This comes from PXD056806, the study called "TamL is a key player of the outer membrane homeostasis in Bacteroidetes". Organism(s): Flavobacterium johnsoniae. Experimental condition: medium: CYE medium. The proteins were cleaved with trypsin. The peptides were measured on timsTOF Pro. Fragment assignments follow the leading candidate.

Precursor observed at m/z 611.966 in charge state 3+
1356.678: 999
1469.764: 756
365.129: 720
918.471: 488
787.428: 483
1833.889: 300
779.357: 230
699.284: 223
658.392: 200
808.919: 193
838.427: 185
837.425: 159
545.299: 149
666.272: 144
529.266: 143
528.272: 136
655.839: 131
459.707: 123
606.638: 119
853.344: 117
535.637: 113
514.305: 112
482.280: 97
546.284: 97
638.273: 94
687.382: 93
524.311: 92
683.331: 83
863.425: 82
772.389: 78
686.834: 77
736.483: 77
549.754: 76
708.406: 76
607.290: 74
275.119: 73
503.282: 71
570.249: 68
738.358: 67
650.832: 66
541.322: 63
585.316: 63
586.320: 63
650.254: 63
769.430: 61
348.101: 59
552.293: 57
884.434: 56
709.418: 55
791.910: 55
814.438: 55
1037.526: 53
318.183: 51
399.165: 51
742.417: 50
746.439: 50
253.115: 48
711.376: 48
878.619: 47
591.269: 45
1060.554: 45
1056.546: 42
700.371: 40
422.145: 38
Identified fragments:
ion	m/z
y4	545.299
y5	658.392
y6	787.428
y7	918.471
y8^2	528.272
y11	1356.678
y12	1469.764
y13^2	808.919
y14^2	837.425
b3	365.129
b6	666.272
b7	779.357
y6-H2O	769.430
y8-H2O	1037.526
p	1833.889
GFL internal	318.183
Candidates:
  C[+57.0215]GFLGMLHMEIIQER	99%
PTMs: carbamidomethylation on C1 | Chemical formula: C79H128N22O22S3 | Calculated mass: 1832.8736 Da | Taxon: Flavobacterium johnsoniae | Observed mass: 1832.876 Da | Residues the ladder does not order: G5-M6, I12-R15